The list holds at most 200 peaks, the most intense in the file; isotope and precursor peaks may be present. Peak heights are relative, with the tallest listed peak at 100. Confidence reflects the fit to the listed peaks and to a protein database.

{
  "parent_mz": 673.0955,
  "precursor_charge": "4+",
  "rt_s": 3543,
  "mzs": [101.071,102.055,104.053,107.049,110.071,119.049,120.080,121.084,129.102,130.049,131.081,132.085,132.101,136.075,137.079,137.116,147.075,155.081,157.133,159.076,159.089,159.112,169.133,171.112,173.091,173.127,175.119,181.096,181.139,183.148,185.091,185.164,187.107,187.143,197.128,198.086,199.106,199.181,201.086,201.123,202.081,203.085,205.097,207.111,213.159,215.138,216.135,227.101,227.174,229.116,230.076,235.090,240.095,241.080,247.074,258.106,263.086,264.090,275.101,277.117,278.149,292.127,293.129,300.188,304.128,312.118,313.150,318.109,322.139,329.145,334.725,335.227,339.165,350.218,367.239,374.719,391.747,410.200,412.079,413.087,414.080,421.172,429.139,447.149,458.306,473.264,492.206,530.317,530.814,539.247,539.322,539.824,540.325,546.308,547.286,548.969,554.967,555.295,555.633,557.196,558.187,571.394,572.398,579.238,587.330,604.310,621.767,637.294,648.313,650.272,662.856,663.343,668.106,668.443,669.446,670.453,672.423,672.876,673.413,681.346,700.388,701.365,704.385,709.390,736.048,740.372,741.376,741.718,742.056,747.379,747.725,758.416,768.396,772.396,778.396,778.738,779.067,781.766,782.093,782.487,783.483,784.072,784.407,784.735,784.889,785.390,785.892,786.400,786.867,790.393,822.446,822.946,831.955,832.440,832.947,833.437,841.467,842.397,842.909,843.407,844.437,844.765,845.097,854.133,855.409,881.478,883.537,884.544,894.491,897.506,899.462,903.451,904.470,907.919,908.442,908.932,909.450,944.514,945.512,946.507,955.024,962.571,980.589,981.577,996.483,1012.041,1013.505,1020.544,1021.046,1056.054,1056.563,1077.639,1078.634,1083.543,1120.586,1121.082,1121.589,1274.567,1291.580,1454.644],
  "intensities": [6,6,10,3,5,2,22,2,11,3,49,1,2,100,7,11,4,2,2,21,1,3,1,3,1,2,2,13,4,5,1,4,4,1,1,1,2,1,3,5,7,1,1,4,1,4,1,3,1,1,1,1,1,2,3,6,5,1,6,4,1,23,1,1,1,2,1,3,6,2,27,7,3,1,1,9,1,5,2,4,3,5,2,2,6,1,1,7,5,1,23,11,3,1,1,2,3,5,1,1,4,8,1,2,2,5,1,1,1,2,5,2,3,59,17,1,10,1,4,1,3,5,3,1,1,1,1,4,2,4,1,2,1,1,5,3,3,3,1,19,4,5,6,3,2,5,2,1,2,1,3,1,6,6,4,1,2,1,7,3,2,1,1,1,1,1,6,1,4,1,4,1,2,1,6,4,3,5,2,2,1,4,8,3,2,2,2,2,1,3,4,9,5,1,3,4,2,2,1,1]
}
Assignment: SAYQEAMDISKKEMPPTNPIRLGL 99%
PTMs: none
Chemical formula: C117H193N31O37S2
Precursor error: -3.2 ppm
Intensity explained: 59%
Protein: 14-3-3 protein sigma (SFN, P31947)
Protein's organism: Homo sapiens
Neutral mass: 2688.353 Da
Stretches of unproven order: S1-A2, I9-M14, R21-G23
Peak annotations: imm(Q) = 101.071 | imm(E) = 102.055 | imm(M) = 104.053 | a(2) = 131.081 | a(2) iso1 = 132.085 | y(1) = 132.101 | imm(Y) = 136.075 | imm(Y) iso1 = 137.079 | b(2) = 159.076 | y(2)-H2O = 171.112 | internal-EA-CO = 173.091 | internal-IS-CO = 173.127 | internal-PT-H2O = 181.096 | internal-PT = 199.106 | internal-EA = 201.086 | internal-IS = 201.123 | internal-AM = 203.085 | internal-SK = 216.135 | internal-DI = 229.116 | internal-QE-H2O = 240.095 | internal-MD = 247.074 | internal-QE = 258.106 | internal-YQ = 292.127 | internal-YQ iso1 = 293.129 | b(3)-H2O = 304.128 | internal-PTN = 313.150 | internal-AMD = 318.109 | b(3) = 322.139 | internal-QEA = 329.145 | y(6)²⁺ = 334.725 | y(6)²⁺ iso1 = 335.227 | y(7)²⁺ = 391.747 | internal-PPTN = 410.200 | internal-YQE = 421.172 | y(4) = 458.306 | internal-AYQE = 492.206 | y(10)-H2O²⁺ = 530.317 | y(10)-H2O²⁺ iso1 = 530.814 | y(10)²⁺ = 539.322 | y(10)²⁺ iso1 = 539.824 | y(10)²⁺ iso2 = 540.325 | y(5) = 571.394 | y(5) iso1 = 572.398 | b(5) = 579.238 | b(6) = 650.272 | y(6) = 668.443 | y(6) iso1 = 669.446 | y(6) iso2 = 670.453 | y(19)³⁺ = 704.385 | y(7) = 782.487 | y(22)³⁺ = 844.437 | y(22)³⁺ iso1 = 844.765 | y(22)³⁺ iso2 = 845.097 | y(8) = 883.537 | y(8) iso1 = 884.544 | y(16)²⁺ = 897.506 | y(17)-NH3²⁺ = 946.507 | y(17)²⁺ = 955.024 | y(9)-H2O = 962.571 | y(9) = 980.589 | y(18)-NH3²⁺ = 1012.041 | y(18)²⁺ = 1020.544 | y(18)²⁺ iso1 = 1021.046 | y(19)²⁺ = 1056.054 | y(19)²⁺ iso1 = 1056.563 | y(10) = 1077.639 | y(10) iso1 = 1078.634 | y(20)²⁺ = 1120.586 | y(20)²⁺ iso1 = 1121.082 | y(20)²⁺ iso2 = 1121.589

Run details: The sample was obtained from Homo sapiens. Recorded for this sample: material: cell lysate; method: SILAC, Q Exactive; silac pair: MCF-10A vs MCF-7. Fragmentation technique: HCD.